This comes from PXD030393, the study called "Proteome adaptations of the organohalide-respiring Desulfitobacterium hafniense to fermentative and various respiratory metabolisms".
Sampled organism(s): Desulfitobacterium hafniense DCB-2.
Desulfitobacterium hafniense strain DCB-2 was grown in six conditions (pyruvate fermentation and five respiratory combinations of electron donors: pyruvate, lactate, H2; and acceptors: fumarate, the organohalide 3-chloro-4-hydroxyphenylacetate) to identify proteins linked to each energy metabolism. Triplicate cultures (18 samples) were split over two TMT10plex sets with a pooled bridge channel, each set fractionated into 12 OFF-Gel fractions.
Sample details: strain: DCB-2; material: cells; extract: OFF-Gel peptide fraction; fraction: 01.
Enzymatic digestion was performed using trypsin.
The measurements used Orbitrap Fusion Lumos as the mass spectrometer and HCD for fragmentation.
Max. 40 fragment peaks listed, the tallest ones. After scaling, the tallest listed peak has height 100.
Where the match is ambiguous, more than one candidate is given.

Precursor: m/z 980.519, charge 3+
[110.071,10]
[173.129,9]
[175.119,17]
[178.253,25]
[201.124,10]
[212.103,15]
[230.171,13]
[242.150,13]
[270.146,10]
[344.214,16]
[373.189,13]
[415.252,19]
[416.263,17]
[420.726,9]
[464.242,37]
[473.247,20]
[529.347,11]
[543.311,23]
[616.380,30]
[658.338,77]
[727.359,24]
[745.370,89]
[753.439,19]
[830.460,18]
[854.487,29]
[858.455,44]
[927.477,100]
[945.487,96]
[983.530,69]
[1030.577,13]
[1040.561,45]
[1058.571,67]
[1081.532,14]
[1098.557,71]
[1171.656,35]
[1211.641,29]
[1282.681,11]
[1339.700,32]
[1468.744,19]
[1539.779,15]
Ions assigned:
* 110.071 = imm(H)
* 173.129 = int. SI-CO
* 175.119 = y1
* 201.124 = int. SI
* 230.171 = tag ion
* 242.150 = int. IQ
* 344.214 = b1
* 415.252 = b2
* 416.263 = y3
* 529.347 = y4
* 543.311 = b3
* 616.380 = y5
* 658.338 = b4
* 727.359 = b5-H2O
* 745.370 = b5
* 753.439 = y6
* 830.460 = a6
* 854.487 = y7
* 858.455 = b6
* 927.477 = b7-H2O
* 945.487 = b7
* 983.530 = y8
* 1030.577 = a8
* 1040.561 = b8-H2O
* 1058.571 = b8
* 1081.532 = y9-NH3
* 1098.557 = y9
* 1171.656 = b9
* 1211.641 = y10
* 1282.681 = y11
* 1339.700 = y12
* 1468.744 = y13
* 1539.779 = y14
Possible peptides:
1. [+229.1629]-NAQDSISLIQTAEGALN[+0.9840]ETHSILQR 0.99
Mods: a TMT 6/10/11-plex tag on the N-terminus and deamidation on N17
Explained intensity: 89%
Cleavages seen: 22 of 24
Protein: Flagellin (Dhaf_4189, B8FTV4)
Residues: 65-89
Species: Desulfitobacterium hafniense
Order not fixed by the main ion series: Q10-T11, L23-Q24